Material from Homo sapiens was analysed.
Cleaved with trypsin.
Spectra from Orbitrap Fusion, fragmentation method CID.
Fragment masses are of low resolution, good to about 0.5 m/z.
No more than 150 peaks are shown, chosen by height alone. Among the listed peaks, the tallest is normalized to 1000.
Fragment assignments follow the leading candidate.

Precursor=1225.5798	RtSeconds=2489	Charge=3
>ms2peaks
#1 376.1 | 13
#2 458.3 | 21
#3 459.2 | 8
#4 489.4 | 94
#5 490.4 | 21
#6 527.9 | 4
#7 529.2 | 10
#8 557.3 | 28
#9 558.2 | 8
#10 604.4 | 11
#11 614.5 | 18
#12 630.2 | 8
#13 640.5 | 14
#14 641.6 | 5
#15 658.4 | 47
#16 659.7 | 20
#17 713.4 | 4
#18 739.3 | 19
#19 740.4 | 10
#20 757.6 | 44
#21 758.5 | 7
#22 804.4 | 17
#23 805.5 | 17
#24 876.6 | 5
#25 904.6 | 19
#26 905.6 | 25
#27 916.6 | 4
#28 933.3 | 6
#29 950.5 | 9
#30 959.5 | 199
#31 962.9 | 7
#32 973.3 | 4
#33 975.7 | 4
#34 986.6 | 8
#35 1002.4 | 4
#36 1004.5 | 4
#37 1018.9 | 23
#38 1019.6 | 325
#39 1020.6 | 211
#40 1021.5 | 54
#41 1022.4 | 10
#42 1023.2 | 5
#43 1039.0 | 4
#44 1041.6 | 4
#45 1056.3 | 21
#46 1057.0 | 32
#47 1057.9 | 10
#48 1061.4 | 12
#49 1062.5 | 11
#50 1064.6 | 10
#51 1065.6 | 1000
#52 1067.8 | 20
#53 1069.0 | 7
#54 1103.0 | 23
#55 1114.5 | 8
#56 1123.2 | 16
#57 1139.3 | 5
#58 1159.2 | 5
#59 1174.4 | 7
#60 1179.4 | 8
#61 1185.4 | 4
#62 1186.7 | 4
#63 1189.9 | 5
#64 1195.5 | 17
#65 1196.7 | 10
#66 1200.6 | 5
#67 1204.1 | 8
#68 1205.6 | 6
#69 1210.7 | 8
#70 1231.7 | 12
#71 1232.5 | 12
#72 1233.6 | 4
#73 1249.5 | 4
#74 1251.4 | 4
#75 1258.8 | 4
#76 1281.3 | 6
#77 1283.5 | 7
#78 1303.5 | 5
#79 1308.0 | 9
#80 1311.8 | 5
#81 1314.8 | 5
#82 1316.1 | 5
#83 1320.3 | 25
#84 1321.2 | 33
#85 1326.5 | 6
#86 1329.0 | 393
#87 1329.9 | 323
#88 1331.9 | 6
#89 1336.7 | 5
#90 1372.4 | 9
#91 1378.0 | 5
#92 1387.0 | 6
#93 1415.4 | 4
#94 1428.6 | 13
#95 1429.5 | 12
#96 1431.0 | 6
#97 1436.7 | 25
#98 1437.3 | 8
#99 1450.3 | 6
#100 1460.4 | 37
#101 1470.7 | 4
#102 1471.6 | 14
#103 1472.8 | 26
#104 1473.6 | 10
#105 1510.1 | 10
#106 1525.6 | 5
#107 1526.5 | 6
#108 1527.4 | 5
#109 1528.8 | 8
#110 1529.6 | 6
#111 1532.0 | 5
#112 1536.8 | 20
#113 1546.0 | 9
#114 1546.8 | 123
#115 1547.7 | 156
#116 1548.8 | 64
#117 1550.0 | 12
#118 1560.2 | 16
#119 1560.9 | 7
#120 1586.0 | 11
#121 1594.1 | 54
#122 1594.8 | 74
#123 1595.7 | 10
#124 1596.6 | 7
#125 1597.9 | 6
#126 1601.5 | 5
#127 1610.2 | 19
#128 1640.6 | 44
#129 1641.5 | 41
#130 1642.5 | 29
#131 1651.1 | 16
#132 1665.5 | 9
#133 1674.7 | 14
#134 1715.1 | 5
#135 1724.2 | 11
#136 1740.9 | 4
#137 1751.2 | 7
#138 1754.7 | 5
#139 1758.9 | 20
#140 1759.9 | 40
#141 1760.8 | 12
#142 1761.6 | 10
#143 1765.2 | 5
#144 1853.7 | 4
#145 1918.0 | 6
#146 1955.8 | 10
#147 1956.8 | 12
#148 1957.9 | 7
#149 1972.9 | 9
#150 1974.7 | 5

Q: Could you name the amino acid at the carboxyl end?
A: Lysine, i.e. K.

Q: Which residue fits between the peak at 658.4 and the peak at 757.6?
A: Observed 99.2, residue mass 99.1, matched to valine (V).

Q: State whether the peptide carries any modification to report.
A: Yes, as follows: a TMT 6/10/11-plex tag on the N-terminus, carbamidomethylation on C16, carbamidomethylation on C19 and a TMT 6/10/11-plex tag on K28.

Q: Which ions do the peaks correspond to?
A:
y(2)	489.4
y(21)++	1329.0
b(2)	458.3
b(3)	557.3
b(4)	658.4
b(5)	757.6
b(7)	1019.6
b(12)	1546.8
b(17)++	1103.0
b(2) isotope	459.2
y(2) isotope	490.4
b(3) isotope	558.2
b(5) isotope	758.5
b(7) isotope	1020.6

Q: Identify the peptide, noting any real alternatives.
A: [TMT6plex]-VEVTVFDPDSLDPDRC[Carbamidomethyl]ESC[Carbamidomethyl]YGAEAEDIK[TMT6plex]
Estimated confidence: 0.99

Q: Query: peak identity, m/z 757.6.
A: The signal at m/z 757.6 corresponds to b(5), namely the first 5 residues (VEVTV), charge 1+.

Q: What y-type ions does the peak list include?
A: y2 and y21.